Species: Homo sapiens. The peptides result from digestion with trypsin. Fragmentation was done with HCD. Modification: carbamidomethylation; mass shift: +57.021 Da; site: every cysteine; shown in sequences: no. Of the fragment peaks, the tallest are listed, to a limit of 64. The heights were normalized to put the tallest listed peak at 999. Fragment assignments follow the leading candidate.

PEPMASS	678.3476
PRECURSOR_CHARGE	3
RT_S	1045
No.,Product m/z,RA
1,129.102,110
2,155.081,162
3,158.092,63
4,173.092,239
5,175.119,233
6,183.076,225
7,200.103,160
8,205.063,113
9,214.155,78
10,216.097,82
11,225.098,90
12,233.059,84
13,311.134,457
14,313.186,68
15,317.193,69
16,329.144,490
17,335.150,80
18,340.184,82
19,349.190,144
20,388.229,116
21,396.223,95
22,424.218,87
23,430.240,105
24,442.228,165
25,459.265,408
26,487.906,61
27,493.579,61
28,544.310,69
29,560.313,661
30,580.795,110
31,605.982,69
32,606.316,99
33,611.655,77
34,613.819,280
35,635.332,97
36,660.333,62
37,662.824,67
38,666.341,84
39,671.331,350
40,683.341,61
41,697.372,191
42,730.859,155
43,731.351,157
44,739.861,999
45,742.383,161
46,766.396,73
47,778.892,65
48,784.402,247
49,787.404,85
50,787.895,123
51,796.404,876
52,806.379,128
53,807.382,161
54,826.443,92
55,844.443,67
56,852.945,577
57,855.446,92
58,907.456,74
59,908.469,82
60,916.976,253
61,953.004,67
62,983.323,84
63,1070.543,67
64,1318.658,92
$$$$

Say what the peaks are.
158.092 (y1-NH3); 173.092 (a2); 175.119 (y1); 183.076 (b2-H2O); 200.103 (internal AQ); 216.097 (internal NT); 225.098 (internal SH); 311.134 (b3-H2O); 313.186 (internal AQL); 317.193 (y3); 329.144 (b3); 340.184 (y7-H2O(2+)); 349.190 (y7(2+)); 388.229 (y4); 424.218 (b4-H2O); 442.228 (b4); 459.265 (y5); 560.313 (y6); 580.795 (b10-H2O(2+)); 611.655 (y17(3+)); 613.819 (y12(2+)); 635.332 (y18(3+)); 662.824 (y13-NH3(2+)); 671.331 (y13(2+)); 697.372 (y7); 730.859 (y14-H2O(2+)); 731.351 (y14-NH3(2+)); 739.861 (y14(2+)); 766.396 (y8-H2O); 784.402 (y8); 787.404 (y15-H2O(2+)); 796.404 (y15(2+)); 852.945 (y16(2+)); 855.446 (y9); 908.469 (y17-NH3(2+)); 916.976 (y17(2+))

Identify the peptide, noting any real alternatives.
EAQLIHDRNTASHTAAAAR (high)